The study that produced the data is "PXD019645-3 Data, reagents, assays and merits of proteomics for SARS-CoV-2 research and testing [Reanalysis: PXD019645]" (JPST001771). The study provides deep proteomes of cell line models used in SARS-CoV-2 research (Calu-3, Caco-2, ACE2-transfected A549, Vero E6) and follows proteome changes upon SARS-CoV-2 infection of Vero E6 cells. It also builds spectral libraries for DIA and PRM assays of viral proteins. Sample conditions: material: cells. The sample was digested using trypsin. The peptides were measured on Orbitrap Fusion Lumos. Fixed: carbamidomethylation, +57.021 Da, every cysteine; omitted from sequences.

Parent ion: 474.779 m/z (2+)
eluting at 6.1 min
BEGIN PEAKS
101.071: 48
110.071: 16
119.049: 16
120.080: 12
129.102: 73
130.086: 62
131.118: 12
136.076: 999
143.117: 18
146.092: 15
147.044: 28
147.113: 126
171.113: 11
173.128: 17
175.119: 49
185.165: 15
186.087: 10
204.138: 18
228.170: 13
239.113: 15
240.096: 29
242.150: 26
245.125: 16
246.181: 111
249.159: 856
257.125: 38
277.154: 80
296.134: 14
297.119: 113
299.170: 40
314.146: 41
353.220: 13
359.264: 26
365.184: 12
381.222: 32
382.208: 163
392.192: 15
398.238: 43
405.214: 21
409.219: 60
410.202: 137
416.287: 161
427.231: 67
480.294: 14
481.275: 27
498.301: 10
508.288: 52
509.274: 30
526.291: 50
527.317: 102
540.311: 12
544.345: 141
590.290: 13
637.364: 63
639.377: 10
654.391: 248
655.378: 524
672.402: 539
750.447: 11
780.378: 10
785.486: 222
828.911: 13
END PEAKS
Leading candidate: YIQQGLVK - confident
Modifications: none | Bond coverage: 7 of 7 | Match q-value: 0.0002 | Observed mass: 947.543 Da | Order taken from the database: none
Fragment assignments:
BEGIN PEAKS
101.071: 48 [imm(Q)]
110.071: 16 [?]
119.049: 16 [?]
120.080: 12 [?]
129.102: 73 [y1-H2O]
130.086: 62 [y1-NH3]
131.118: 12 [?]
136.076: 999 [imm(Y)]
143.117: 18 [internal GL-CO]
146.092: 15 [?]
147.044: 28 [?]
147.113: 126 [y1]
171.113: 11 [internal GL]
173.128: 17 [?]
175.119: 49 [?]
185.165: 15 [?]
186.087: 10 [internal QG]
204.138: 18 [?]
228.170: 13 [y2-H2O]
239.113: 15 [?]
240.096: 29 [?]
242.150: 26 [internal IQ]
245.125: 16 [?]
246.181: 111 [y2]
249.159: 856 [a2]
257.125: 38 [internal QQ]
277.154: 80 [b2]
296.134: 14 [?]
297.119: 113 [?]
299.170: 40 [internal QGL]
314.146: 41 [internal QQG]
353.220: 13 [?]
359.264: 26 [y3]
365.184: 12 [?]
381.222: 32 [?]
382.208: 163 [?]
392.192: 15 [?]
398.238: 43 [internal QGLV]
405.214: 21 [b3]
409.219: 60 [?]
410.202: 137 [?]
416.287: 161 [y4]
427.231: 67 [internal IQQG]
480.294: 14 [?]
481.275: 27 [?]
498.301: 10 [?]
508.288: 52 [?]
509.274: 30 [?]
526.291: 50 [?]
527.317: 102 [y5-NH3]
540.311: 12 [?]
544.345: 141 [y5]
590.290: 13 [b5]
637.364: 63 [?]
639.377: 10 [?]
654.391: 248 [?]
655.378: 524 [y6-NH3]
672.402: 539 [y6]
750.447: 11 [?]
780.378: 10 [?]
785.486: 222 [y7]
828.911: 13 [?]
END PEAKS